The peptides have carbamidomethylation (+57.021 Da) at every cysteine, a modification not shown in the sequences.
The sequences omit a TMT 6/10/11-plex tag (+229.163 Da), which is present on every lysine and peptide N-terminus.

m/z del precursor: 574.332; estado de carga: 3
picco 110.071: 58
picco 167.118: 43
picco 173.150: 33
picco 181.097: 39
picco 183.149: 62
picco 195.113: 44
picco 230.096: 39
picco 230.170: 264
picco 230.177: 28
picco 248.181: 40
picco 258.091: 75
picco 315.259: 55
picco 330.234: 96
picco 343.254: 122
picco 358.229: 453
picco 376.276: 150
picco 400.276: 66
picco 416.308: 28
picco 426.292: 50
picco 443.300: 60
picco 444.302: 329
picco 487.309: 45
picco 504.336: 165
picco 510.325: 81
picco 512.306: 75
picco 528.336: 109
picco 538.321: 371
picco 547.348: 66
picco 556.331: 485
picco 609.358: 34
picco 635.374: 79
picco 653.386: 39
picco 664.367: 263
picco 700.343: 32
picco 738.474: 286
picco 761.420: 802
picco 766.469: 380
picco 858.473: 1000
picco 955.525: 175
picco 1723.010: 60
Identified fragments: 167.118 (internal PP-CO), 195.113 (internal PP), 230.096 (internal PC-CO), 230.170 (tag ion), 258.091 (internal PC), 330.234 (a1), 358.229 (b1), 376.276 (y1), 487.309 (y2-NH3), 504.336 (y2), 528.336 (a3), 538.321 (b3-H2O), 556.331 (b3), 635.374 (b4-H2O), 653.386 (b4), 664.367 (y3), 738.474 (a5), 761.420 (y4), 766.469 (b5), 858.473 (y5), 955.525 (y6)
Best match: QPTPLPPPCQK
Certainty: firm
Mods: only the fixed ones
Formula: C72[13C]8H131N17[15N]2O20S
Theoretical neutral mass: 1719.9748 Da
Cleavages seen: 9 of 10
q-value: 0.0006
Protein's organism: Homo sapiens
Order not shown by the fragments: P2-T3

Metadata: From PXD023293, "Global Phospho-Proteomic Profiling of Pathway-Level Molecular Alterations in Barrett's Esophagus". Species: Homo sapiens. Sample details: material: esophageal biopsy; multiplexed: Barrett's esophagus, paired adjacent normal and non-Barrett's control biopsies. Digestion was done with trypsin. Spectra were acquired on Q Exactive HF-X. These are deconvoluted peaks, so an ion of higher charge, the precursor included, can appear at its 1+ m/z.